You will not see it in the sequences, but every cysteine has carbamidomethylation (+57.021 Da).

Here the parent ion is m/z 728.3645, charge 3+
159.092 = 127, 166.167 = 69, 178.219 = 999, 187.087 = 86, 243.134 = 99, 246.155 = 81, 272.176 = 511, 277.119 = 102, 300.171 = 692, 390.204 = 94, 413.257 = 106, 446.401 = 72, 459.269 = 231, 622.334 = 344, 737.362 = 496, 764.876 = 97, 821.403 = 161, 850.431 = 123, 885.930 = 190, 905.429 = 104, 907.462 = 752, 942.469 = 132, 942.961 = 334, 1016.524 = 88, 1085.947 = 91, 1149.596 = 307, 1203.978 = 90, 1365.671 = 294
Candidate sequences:
1) LWIEFESEK[GG]GLDYGGVAR (confident)
Mods: a diglycine remnant of ubiquitin on K9
Theoretical neutral mass: 2182.0695 Da
Precursor mass error: +1.0 ppm
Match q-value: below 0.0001
Protein match: E3 ubiquitin-protein ligase NEDD4-like (NEDD4L, Q96PU5)
Protein's organism: Homo sapiens
Neutral mass: 2182.072 Da
Order not shown by the fragments: L1-W2, F5-E6, G14-V16, A17-R18
Fragment ions:
907.462 y9
300.171 b2
272.176 a2
737.362 y7
622.334 y6
1149.596 y10
1365.671 y12
459.269 y5
885.930 y15²⁺
821.403 y14²⁺
942.469 y16²⁺
159.092 imm. W
850.431 y8
413.257 b3
905.429 b7
277.119 int(EF)
243.134 int(IE)
390.204 int(IEF)
246.155 y2

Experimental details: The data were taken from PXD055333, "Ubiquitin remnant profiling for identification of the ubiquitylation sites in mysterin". The sample comes from Homo sapiens. Experimental condition: strain: HEK293T; material: cells; genotype: mysterin RING finger and ATPase mutant (H4014N/K2426A/K2775A) overexpression; extract: K-ε-GG ubiquitin remnant peptide enrichment. Enzyme used for proteolysis: trypsin. How were the spectra acquired? On Orbitrap Fusion Lumos, using HCD.